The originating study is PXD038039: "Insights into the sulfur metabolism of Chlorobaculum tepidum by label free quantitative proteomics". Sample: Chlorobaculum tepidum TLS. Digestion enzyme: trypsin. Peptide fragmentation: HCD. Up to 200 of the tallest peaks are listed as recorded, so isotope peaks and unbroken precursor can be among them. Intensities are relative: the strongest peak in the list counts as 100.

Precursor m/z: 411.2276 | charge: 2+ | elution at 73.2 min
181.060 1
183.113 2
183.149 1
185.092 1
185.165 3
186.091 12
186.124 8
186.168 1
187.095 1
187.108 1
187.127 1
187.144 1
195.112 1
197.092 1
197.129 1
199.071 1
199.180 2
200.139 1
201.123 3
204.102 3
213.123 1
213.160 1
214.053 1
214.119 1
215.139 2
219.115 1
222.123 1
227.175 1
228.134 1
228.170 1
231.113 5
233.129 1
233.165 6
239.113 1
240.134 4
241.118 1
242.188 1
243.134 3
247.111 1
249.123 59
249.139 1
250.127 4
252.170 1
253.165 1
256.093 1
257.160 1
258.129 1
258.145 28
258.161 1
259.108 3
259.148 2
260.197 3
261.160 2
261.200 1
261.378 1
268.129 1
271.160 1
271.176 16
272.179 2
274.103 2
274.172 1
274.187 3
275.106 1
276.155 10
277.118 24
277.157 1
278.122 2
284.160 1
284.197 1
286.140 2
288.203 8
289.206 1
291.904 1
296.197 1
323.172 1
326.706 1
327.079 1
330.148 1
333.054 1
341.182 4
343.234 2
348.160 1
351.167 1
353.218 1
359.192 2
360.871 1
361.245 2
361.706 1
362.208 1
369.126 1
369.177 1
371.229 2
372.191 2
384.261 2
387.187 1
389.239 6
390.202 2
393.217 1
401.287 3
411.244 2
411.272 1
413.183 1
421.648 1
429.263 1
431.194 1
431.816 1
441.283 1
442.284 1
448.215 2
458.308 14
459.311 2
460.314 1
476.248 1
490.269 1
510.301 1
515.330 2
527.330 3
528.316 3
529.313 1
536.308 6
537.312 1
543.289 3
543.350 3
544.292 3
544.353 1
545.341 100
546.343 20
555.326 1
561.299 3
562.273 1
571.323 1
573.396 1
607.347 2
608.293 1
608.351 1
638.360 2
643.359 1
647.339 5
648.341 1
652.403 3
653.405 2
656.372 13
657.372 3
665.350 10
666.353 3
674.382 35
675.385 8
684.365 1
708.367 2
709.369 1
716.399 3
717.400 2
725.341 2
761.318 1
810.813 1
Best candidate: FESGIIR
Certainty: very high, 99%
Modified residues: none; Chemical formula: C37H60N10O11; Monoisotopic mass: 820.4443 Da; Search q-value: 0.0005; Measured neutral mass: 820.441 Da; Order not fixed by the main ion series: none
Identified fragments: 288.203 -> y2+ +IR, 401.287 -> y3+ +I, 458.308 -> y4+ +G, 545.341 -> y5+ +S, 674.382 -> y6+ +E, 277.118 -> b2+ +FE, 647.339 -> b6+, 271.176 -> y2-NH3+, 384.261 -> y3-NH3+, 441.283 -> y4-NH3+, 527.330 -> y5-H2O+, 528.316 -> y5-NH3+, 656.372 -> y6-H2O+, 259.108 -> b2-H2O+, 249.123 -> a2+, 199.180 -> int(II-CO), 227.175 -> int(II), 240.134 -> int(SGI-H2O), 256.093 -> int(ESG-H2O), 258.145 -> int(SGI), 274.103 -> int(ESG), 284.197 -> int(GII), 371.229 -> int(SGII), 387.187 -> int(ESGI), 250.127 -> a2+ 13C, 259.148 -> int(SGI) 13C, 272.179 -> y2-NH3+ 13C, 278.122 -> b2+ 13C, 289.206 -> y2+ 13C, 442.284 -> y4-NH3+ 13C, 459.311 -> y4+ 13C, 460.314 -> y4+ 13C2, 546.343 -> y5+ 13C, 648.341 -> b6+ 13C, 657.372 -> y6-H2O+ 13C, 675.385 -> y6+ 13C